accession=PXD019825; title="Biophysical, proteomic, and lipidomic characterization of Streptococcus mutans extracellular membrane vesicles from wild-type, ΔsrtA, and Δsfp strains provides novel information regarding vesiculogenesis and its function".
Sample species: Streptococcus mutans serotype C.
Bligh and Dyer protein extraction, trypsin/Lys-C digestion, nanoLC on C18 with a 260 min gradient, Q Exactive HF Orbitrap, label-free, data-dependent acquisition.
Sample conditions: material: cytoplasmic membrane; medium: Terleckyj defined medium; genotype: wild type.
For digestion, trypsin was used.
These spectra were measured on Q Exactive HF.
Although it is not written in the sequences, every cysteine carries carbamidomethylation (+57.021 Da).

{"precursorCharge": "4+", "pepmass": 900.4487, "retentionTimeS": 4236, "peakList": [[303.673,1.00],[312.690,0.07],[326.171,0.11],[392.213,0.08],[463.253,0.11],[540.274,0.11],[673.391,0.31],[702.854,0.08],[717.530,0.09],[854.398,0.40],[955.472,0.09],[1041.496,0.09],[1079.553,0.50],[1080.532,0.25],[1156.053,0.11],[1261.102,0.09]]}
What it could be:
1) PENERVEPKPIDIGDYQFGFHDDVKPIASTGK [fairly confident, 90%]
Modifications: none; Intensity explained: 53%; Bond coverage: 8 of 31; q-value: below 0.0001; Species: Streptococcus mutans; Observed mass: 3597.766 Da; Order taken from the database: P1-E7, P8-K9, P10-D12, G14-D15, Y16-K25, P26-I27, S29-K32
Peak annotations: 326.171 VEP internal; 392.213 y4; 463.253 y5; 540.274 b9++; 673.391 y7; 702.854 b12++; 854.398 b7; 955.472 y17++; 1041.496 y19++; 1079.553 b9